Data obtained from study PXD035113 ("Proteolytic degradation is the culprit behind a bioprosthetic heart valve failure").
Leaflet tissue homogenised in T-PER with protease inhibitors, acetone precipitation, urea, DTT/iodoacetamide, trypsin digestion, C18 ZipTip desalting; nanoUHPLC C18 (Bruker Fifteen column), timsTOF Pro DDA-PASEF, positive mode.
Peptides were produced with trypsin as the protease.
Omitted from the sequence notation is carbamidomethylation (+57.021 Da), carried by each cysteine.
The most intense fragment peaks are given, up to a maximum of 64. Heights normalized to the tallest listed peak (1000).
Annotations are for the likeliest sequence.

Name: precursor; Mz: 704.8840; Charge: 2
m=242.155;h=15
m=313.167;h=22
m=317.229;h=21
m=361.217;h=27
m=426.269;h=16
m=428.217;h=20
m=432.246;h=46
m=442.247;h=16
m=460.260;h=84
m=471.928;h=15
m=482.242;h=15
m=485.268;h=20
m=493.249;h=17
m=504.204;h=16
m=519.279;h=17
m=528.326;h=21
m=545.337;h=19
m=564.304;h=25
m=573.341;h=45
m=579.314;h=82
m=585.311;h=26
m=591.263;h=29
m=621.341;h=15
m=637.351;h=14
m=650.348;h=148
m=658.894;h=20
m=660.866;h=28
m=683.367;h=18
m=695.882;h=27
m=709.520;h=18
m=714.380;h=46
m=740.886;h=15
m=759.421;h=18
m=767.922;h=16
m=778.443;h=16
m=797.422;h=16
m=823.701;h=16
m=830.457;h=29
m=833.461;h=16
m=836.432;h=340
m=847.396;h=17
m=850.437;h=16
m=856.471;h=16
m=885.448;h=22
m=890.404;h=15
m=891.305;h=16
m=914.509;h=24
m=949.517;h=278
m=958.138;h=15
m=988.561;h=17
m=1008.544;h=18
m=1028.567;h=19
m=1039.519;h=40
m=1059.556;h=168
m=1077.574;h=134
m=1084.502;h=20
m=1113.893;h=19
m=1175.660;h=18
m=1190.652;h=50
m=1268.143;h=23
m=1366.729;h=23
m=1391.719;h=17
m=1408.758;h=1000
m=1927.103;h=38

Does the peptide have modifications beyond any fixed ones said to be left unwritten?
No modification to report.

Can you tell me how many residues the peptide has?
The peptide is 12 residues long.

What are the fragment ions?
432.25 y4, 442.25 b4-18, 460.26 b4, 573.34 b5, 579.31 y5, 650.35 y6, 695.88 prec-18^2+, 759.42 b6, 830.46 b7, 836.43 y7, 949.52 y8, 1059.56 y9-18, 1077.57 y9, 1190.65 y10, 1408.76 prec

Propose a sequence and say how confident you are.
AFIQLWAFDAVK
Confidence: confident

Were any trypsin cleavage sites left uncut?
None.

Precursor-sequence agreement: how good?
The calculated m/z is 704.8848, so the error is -1.2 ppm.

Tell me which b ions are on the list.
b4, b5, b6 and b7.

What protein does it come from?
Protein AMBP (AMBP, P02760), residues 298 to 309.